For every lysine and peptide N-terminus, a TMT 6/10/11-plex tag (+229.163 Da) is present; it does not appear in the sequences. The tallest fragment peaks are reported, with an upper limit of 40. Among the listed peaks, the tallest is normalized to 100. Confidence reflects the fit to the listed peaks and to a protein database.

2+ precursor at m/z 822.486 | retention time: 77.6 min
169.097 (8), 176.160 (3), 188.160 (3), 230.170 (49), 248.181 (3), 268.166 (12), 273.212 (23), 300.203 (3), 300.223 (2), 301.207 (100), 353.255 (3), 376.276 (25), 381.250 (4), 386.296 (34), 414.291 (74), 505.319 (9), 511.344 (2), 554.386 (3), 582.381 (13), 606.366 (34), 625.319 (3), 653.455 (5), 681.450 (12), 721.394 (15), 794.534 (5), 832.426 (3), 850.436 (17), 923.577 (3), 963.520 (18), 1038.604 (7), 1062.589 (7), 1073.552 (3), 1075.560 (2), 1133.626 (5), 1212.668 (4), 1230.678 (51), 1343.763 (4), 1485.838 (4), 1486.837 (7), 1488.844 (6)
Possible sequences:
1. AIPAVIEDTEK, probability 99%
Modifications: only the fixed ones
Molecular formula: C68[13C]8H128N14[15N]2O23
Theoretical neutral mass: 1642.9547 Da
Cleavages seen: 10 of 10
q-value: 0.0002
Observed mass: 1642.957 Da
Annotation:
169.097,int(PA)
230.170,intact tag
268.166,int(PAV)
273.212,a1
301.207,b1
376.276,y1
381.250,int(IPAV)
386.296,a2
414.291,b2
505.319,y2
511.344,b3
554.386,a4
582.381,b4
606.366,y3
625.319,int(PAVIED)
653.455,a5
681.450,b5
721.394,y4
794.534,b6
832.426,y5-18
850.436,y5
923.577,b7
963.520,y6
1038.604,b8
1062.589,y7
1133.626,y8
1212.668,y9-18
1230.678,y9
1343.763,y10

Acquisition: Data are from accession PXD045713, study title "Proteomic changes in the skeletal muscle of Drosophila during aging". Sample source (organism): Drosophila melanogaster. Recorded for this sample: run type: fraction series; strain: w1118; material: thorax (skeletal muscle), male; mixed conditions: age 1 week and 8 weeks; fraction: 14. The protein sample was treated with trypsin for digestion. Instrument used: Orbitrap Fusion. Fragmentation used: HCD.